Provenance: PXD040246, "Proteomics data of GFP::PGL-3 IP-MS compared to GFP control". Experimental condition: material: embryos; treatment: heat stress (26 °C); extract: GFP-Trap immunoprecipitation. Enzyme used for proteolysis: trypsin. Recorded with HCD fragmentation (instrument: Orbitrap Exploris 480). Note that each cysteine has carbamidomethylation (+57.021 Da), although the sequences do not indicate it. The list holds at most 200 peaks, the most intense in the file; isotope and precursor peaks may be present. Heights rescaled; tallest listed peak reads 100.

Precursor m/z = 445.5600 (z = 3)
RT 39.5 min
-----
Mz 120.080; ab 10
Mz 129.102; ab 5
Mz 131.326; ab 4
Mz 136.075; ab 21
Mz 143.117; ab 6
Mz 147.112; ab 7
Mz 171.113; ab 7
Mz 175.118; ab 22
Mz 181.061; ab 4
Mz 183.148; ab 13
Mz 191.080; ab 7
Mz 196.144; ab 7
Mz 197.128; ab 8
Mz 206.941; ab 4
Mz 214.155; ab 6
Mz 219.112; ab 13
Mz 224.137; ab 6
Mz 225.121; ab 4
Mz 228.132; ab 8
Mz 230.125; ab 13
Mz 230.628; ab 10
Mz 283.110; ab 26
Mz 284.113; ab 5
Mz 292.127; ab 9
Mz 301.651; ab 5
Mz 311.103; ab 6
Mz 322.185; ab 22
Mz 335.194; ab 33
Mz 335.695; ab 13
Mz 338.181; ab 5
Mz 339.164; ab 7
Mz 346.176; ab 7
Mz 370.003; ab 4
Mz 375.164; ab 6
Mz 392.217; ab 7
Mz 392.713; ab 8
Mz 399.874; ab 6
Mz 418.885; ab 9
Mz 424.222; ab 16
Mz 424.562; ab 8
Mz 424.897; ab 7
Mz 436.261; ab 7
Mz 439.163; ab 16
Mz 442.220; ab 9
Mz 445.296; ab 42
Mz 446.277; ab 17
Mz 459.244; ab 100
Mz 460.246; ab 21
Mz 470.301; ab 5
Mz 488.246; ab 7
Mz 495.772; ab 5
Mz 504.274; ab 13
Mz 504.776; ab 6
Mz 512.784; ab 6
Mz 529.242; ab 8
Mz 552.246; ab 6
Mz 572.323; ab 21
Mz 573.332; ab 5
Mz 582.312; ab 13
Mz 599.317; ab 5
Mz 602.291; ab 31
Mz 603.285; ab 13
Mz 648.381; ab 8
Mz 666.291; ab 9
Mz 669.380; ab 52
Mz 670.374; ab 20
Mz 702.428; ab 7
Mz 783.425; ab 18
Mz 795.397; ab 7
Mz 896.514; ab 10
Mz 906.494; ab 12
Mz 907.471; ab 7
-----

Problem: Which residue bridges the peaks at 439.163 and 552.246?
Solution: Difference 113.083, in line with leucine or isoleucine (L/I) (residue mass 113.084).

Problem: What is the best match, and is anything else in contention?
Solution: M(+15.99)YQLNPLHFR (prob. 99%)

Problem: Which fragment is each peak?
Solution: 459.244: y3, 669.380: y5, 335.194: y5^2+, 602.291: b5-CH4SO, 283.110: a2, 322.185: y2, 175.118: y1, 572.323: y4, 136.075: imm Y, 460.246: y3 isotope, 783.425: y6, 439.163: b3, 335.695: y5^2+ isotope, 230.125: y3^2+, 504.274: y8-NH3^2+, 120.080: imm F, 896.514: y7, 292.127: internal YQ, 666.291: b5, 442.220: y3-NH3, 228.132: internal LN, 392.217: y6^2+, 488.246: b4-CH4SO, 375.164: b3-CH4SO, 311.103: b2, 512.784: y8^2+, 504.776: y8-NH3^2+ isotope, 552.246: b4, 284.113: a2 isotope, 573.332: y4 isotope

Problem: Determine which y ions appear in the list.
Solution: y1, y2, y3, y4, y5, y6, y7 and y8.